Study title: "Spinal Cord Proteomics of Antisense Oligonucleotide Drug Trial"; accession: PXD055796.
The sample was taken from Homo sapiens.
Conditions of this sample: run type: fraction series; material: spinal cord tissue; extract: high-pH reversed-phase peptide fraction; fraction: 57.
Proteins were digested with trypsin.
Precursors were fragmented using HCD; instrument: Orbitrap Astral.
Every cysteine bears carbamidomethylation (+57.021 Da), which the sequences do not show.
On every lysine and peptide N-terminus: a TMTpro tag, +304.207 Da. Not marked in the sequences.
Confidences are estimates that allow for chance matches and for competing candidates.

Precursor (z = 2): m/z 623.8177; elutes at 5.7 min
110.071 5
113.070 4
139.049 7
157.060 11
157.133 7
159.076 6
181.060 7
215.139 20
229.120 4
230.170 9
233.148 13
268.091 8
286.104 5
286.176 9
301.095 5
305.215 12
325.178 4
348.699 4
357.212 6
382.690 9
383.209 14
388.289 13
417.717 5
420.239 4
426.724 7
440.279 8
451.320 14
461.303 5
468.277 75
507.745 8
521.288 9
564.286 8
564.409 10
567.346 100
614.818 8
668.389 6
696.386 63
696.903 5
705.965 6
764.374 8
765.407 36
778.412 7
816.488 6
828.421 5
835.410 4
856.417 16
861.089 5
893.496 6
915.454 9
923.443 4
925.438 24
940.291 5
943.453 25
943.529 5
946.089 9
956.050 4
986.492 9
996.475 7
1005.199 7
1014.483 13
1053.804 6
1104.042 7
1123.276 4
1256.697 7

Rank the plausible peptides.
YVECSALT
Estimated confidence: confident
Competing matches: none close

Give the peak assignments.
y2	233.148
b1	468.277
b2	567.346
b3	696.386
b4	856.417
b5	943.453
b6	1014.483
y2-18	215.139
y3-18	286.176
b5-18	925.438
b6-18	996.475
a1	440.279
a3	668.389
a4	828.421
a5	915.454
a6	986.492
p-18^2	614.818
internal-SA	159.076
internal-VE	229.120
tag ion	305.215